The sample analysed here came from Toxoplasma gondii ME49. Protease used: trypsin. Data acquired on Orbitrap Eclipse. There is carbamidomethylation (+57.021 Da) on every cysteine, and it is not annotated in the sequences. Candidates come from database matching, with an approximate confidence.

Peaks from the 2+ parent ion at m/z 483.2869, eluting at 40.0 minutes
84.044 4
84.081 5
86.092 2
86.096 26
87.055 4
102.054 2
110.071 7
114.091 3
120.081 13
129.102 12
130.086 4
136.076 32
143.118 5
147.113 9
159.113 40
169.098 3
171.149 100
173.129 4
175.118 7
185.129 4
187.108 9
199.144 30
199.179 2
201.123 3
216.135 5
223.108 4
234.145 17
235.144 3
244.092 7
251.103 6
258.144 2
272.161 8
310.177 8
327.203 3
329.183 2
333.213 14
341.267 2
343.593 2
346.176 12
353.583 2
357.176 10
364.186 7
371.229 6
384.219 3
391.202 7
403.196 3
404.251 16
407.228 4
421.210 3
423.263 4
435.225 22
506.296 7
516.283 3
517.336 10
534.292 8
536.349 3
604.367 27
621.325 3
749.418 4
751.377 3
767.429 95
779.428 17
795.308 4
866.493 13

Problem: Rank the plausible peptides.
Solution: VVYSIAVSK [confident, 99%]

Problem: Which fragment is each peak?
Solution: 84.081 -> imm. K-NH3, 86.096 -> imm. L/I, 129.102 -> y1-H2O, 130.086 -> y1-NH3, 136.076 -> imm. Y, 147.113 -> y1, 159.113 -> int. VS-CO, 169.098 -> int. VS-H2O, 171.149 -> a2, 173.129 -> int. SI-CO, 185.129 -> int. IA, 187.108 -> int. VS, 199.144 -> b2, 201.123 -> int. SI, 216.135 -> y2-H2O, 223.108 -> int. YS-CO, 234.145 -> y2, 251.103 -> int. YS, 258.144 -> int. AVS, 272.161 -> int. SIA, 333.213 -> y3, 346.176 -> int. YSI-H2O, 364.186 -> int. YSI, 371.229 -> int. SIAV, 384.219 -> y7²⁺, 404.251 -> y4, 435.225 -> int. YSIA, 517.336 -> y5, 604.367 -> y6, 749.418 -> y7-H2O, 767.429 -> y7, 866.493 -> y8

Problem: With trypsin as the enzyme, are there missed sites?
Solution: Missed sites: 0.